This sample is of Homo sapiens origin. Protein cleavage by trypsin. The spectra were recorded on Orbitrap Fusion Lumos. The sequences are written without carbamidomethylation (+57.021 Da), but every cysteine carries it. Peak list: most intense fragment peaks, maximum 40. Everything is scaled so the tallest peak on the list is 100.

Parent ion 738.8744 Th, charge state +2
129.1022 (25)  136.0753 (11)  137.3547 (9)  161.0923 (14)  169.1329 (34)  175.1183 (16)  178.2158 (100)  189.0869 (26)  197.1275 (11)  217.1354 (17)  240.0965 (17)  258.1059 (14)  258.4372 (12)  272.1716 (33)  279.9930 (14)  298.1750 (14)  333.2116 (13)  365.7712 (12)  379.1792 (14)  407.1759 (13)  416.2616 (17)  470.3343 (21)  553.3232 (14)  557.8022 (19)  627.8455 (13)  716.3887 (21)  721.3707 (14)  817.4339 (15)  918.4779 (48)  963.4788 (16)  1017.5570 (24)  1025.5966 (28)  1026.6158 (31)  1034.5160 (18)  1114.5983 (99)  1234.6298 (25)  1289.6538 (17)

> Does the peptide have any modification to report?
None.

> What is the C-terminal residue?
R = arginine.

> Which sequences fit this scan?
STSSPVTTYHLQR (confidence 99%)

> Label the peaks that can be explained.
Y immonium at 136.0753 | a2 at 161.0923 | y1 at 175.1183 | b2 at 189.0869 | b3-H2O at 258.1059 | internal PVT at 298.1750 | y3 at 416.2616 | y4 at 553.3232 | y9 2+ at 557.8022 | y5 at 716.3887 | y6 at 817.4339 | y7 at 918.4779 | y8 at 1017.5570 | y9 at 1114.5983